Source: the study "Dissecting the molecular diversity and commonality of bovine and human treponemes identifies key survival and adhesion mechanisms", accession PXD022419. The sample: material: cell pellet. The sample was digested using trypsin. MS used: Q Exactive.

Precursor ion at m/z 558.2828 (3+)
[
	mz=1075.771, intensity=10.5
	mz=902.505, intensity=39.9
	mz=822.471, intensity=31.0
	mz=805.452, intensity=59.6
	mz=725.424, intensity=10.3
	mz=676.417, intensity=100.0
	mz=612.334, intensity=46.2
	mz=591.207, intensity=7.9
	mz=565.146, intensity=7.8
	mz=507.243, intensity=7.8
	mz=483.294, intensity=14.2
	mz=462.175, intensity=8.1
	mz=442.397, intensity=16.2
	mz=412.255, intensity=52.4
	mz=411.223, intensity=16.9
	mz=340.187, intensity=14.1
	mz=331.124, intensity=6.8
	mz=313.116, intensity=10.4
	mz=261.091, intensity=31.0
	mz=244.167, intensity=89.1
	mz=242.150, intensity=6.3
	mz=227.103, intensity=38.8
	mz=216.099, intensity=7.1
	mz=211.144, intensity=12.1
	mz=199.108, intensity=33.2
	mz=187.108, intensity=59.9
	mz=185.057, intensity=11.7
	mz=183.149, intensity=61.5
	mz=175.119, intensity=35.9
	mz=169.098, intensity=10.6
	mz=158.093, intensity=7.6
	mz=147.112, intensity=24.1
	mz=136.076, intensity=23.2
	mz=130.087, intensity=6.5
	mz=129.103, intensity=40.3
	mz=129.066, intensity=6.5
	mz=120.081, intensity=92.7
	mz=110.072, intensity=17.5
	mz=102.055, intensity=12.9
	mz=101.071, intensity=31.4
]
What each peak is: imm. F at 120.081, y2 at 244.167, int. LP-28 at 183.149, y8-17 at 805.452, y4 at 412.255, y6 at 612.334, y1-18 at 129.103, imm. Q at 101.071, int. ME at 261.091, y8 at 822.471, y1 at 147.112, int. PIEA at 411.223, y5 at 483.294, int. PIE at 340.187, imm. E at 102.055, int. LP at 211.144, b2-18 at 185.057, int. AP at 169.098, b3-18 at 313.116, y7 at 725.424, b5 at 591.207, int. SQ at 216.099, b3 at 331.124, y1-17 at 130.087, y5(2+) at 242.150
Candidate: DSQMEFLPIEAPAPK, 99%
Chemical formula: C75H117N17O24S | Calculated monoisotopic mass: 1671.8178 Da | Backbone bonds with an ion: 9 of 14 | Observed mass: 1671.827 Da | Order not fixed by the main ion series: D1-Q3, M4-E5, F6-L7, P12-A13